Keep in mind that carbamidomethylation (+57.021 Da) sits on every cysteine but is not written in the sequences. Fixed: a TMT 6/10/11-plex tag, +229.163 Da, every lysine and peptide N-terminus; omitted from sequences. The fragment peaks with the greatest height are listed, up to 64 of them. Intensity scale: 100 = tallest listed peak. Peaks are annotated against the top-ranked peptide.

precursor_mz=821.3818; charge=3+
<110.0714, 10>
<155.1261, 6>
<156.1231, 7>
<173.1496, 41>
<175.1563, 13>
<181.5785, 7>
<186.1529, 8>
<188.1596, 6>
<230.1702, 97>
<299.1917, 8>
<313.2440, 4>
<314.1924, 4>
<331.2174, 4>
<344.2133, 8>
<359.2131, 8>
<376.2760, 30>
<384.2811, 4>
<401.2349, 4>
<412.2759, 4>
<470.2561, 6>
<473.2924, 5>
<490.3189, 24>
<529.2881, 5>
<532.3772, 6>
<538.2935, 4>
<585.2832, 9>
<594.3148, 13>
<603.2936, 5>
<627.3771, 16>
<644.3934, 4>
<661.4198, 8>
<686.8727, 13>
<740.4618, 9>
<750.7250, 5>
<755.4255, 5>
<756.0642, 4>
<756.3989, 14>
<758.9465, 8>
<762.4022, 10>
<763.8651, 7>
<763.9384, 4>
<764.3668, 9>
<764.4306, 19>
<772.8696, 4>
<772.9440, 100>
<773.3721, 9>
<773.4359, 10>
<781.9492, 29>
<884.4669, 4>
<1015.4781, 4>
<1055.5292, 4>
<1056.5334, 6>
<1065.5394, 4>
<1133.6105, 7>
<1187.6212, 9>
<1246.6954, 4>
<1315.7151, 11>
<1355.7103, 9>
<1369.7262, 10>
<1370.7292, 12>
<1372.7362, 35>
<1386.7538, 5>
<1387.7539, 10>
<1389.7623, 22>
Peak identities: 110.0714 [imm. H]; 230.1702 [cleaved tag]; 314.1924 [y3²⁺]; 344.2133 [b1]; 376.2760 [y1]; 401.2349 [b2]; 470.2561 [b3-H3PO4]; 473.2924 [y2-NH3]; 490.3189 [y2]; 529.2881 [b6-H3PO4²⁺]; 585.2832 [b4-H3PO4]; 627.3771 [y3]; 740.4618 [y4]
Putative peptide: NGS[Phospho]DKDS[Phospho]GNNDIHNK
Assignment confidence: 0.99
Error: -0.4 ppm
Backbone bonds with an ion: 6 of 14
Protein: carnosine N-methyltransferase (PF3D7_0309300, O77329)
Residues: 321-335
Protein's organism: Plasmodium falciparum
Measured neutral mass: 2461.124 Da

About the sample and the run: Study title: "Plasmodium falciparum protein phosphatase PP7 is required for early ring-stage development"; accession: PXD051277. The sample comes from Plasmodium falciparum 3D7. The sample: strain: 3D7 DiCre PP7-HA:loxP; material: schizonts (saponin-lysed parasite pellet); medium: RPMI 1640 with Albumax II in human erythrocytes; extract: SMOAC phosphopeptide enrichment, basic reversed-phase fractionation; tmt channels: vehicle (DMSO) vs rapamycin-induced PP7 disruption, 5 each; fraction: fraction 4. Enzymatic digestion was performed using trypsin. Setup: Orbitrap Eclipse, HCD.